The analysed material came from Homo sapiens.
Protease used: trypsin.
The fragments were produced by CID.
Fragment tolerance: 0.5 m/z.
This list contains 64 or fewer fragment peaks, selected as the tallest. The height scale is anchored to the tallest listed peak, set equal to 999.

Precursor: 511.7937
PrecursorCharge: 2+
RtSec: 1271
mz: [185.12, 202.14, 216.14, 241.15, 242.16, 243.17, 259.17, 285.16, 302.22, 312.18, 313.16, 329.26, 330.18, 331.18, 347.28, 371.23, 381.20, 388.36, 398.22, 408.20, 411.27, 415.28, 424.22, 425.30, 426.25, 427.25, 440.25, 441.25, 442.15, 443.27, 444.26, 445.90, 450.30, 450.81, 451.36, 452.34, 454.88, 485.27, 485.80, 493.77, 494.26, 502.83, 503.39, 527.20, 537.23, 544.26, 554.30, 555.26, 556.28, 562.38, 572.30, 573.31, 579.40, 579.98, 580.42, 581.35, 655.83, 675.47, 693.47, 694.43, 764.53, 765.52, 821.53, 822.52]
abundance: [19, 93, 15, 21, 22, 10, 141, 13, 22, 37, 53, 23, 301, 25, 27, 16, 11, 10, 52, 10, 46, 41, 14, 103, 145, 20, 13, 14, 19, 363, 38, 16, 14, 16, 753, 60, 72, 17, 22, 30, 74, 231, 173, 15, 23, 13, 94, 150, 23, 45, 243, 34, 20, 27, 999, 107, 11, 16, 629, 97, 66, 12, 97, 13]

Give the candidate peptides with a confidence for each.
NSGALEK(tmtpro)
Probability correct: 0.99
Close rivals: none in contention

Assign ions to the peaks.
b_2 (202.14), b_3-H2O (241.15), b_3-NH3 (242.16), b_3 (259.17), a_4 (302.22), b_4-H2O (312.18), b_4-NH3 (313.16), b_4 (330.18), y_5^2 (411.27), a_5 (415.28), b_5-H2O (425.30), b_5-NH3 (426.25), b_5-NH3 13C (427.25), b_5 (443.27), b_5 13C (444.26), y_1 (451.36), y_1 13C (452.34), y_6^2 (454.88), p-H2O^2 (502.83), b_6-H2O (554.30), b_6-NH3 (555.26), b_6-NH3 13C (556.28), y_2-H2O (562.38), b_6 (572.30), b_6 13C (573.31), y_2 (580.42), y_2 13C (581.35), y_3 (693.47), y_3 13C (694.43), y_4 (764.53), y_4 13C (765.52), y_5 (821.53), y_5 13C (822.52)